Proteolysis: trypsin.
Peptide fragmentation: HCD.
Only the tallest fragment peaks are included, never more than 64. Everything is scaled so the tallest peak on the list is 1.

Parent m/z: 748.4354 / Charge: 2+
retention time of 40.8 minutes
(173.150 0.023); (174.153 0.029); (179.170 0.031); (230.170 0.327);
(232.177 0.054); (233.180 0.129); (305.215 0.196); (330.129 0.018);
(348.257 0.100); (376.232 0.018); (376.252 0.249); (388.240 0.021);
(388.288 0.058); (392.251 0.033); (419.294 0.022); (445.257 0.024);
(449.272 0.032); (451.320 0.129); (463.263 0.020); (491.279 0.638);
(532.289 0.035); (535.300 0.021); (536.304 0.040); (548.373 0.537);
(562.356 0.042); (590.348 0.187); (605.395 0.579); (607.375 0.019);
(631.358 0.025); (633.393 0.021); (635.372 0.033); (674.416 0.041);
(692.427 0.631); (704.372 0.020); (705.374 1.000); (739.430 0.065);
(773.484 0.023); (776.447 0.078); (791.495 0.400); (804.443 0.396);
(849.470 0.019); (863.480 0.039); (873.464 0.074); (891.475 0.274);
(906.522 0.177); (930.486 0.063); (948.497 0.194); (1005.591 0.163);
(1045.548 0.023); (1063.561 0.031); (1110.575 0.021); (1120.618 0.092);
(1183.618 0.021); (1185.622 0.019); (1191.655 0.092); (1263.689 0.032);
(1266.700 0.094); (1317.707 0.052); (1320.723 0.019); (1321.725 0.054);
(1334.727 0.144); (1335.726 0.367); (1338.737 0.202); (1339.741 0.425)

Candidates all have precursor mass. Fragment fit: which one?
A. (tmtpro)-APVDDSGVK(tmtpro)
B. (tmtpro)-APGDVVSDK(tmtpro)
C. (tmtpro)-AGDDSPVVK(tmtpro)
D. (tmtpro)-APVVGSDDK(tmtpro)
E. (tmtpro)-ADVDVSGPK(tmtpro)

The peptide is (tmtpro)-ADVDVSGPK(tmtpro) (E). Matched b and y ions by option: 4 for A, 4 for B, 4 for C, 4 for D and 16 for E.

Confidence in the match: 0.99
Peak labels:
y1: 451.320
y2: 548.373
y3: 605.395
y4: 692.427
y5: 791.495
y6: 906.522
y7: 1005.591
y8: 1120.618
b1: 376.252
b2: 491.279
b3: 590.348
b4: 705.374
b5: 804.443
b6: 891.475
b7: 948.497
b8: 1045.548
y4-H2O: 674.416
y5-H2O: 773.484
b6-H2O: 873.464
b7-H2O: 930.486
a1: 348.257
a3: 562.356
a5: 776.447
a6: 863.480
parent-H2O^2+: 739.430
int DVD: 330.129
cleaved tag: 305.215